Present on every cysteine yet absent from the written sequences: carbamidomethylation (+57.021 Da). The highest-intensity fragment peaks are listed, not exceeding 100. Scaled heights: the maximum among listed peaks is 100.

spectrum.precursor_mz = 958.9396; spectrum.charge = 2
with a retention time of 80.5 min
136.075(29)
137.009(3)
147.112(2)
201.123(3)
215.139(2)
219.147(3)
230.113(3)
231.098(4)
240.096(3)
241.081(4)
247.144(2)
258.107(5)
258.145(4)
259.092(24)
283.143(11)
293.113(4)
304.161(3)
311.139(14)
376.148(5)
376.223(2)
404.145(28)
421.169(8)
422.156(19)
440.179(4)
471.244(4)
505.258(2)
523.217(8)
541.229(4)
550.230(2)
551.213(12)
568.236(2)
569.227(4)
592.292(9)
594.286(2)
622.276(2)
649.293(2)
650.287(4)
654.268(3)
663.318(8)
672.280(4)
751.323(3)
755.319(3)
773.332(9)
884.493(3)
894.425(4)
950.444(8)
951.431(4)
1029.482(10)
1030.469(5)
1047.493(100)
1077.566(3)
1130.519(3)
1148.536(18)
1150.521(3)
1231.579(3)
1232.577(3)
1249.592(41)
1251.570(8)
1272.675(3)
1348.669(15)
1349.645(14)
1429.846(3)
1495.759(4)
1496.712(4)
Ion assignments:
- y1, 147.112
- y3, 376.223
- y4, 505.258
- y5, 592.292
- y6, 663.318
- y9, 950.444
- y10, 1047.493
- y11, 1148.536
- y12, 1249.592
- y13, 1348.669
- y16^2, 894.425
- b2, 259.092
- b3, 422.156
- b4, 569.227
- y2-NH3, 258.145
- y10-H2O, 1029.482
- y10-NH3, 1030.469
- y11-H2O, 1130.519
- y12-H2O, 1231.579
- y12-NH3, 1232.577
- b2-H2O, 241.081
- b3-H2O, 404.145
- b4-H2O, 551.213
- b5-H2O, 650.287
- b6-H2O, 751.323
- a2, 231.098
- a4, 541.229
- VT internal, 201.123
- FV-CO internal, 219.147
- TQ internal, 230.113
- FV internal, 247.144
- YF-CO internal, 283.143
- EY internal, 293.113
- YF internal, 311.139
- EYF internal, 440.179
- imm. Y, 136.075
Candidate: Q(deam)EYFVTTPGTEASETQK
Est. probability: 70%
Also possible: QEYFVTTPGTEASETQK selected as M+1 (15%)
Observed mass: 1915.865 Da

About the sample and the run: Species listed for the study: Macaca mulatta and Rattus norvegicus. Sample details: material: dorsolateral prefrontal cortex; time: 15.5 years of age; age group: young; extract: heat-stable fraction, total lysate (unenriched). The peptides result from digestion with trypsin. The mass spectrometer was Q Exactive.